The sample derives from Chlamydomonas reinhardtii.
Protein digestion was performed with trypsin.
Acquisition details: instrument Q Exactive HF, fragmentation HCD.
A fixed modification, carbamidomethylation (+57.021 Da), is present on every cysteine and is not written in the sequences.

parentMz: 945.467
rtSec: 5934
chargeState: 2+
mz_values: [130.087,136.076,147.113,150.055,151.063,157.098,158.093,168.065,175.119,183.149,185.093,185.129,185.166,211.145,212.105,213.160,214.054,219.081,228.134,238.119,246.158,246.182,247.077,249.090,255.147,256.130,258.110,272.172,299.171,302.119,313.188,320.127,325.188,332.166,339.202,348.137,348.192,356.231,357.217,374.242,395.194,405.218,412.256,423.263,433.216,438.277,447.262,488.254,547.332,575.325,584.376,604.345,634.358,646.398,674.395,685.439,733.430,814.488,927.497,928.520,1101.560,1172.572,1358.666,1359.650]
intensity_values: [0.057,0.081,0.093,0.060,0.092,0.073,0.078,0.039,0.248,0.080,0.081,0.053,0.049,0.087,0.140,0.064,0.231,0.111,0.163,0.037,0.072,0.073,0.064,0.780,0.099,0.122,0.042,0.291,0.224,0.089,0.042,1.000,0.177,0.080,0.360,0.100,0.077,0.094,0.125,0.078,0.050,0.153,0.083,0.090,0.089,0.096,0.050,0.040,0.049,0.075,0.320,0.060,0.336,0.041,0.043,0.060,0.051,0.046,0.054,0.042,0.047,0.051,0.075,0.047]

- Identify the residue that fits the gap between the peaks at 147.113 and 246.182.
  The spacing of 99.069 matches valine (V), whose residue mass is 99.068.

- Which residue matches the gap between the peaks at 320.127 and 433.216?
  Gap of 113.089 observed, consistent with residue mass 113.084 for leucine or isoleucine (L/I).

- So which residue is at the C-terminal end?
  Lysine, written K.

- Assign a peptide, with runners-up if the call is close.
  TM(+15.99)ALVGEAGDDETPLQVK
Confidence in the match: 99%
Could also be: none in contention

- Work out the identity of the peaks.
  y_1-17 130.087; y_1 147.113; b_2-64 185.093; y_2 246.182; b_2 249.090; b_3-64 256.130; int(GEA) 258.110; b_3-18 302.119; b_3 320.127; int(M(+15.99)AL) 332.166; int(PLQ) 339.202; y_3-18 356.231; y_3-17 357.217; y_3 374.242; a_4 405.218; b_4 433.216; y_5 584.376; y_10 1101.560; y_11 1172.572; y_13 1358.666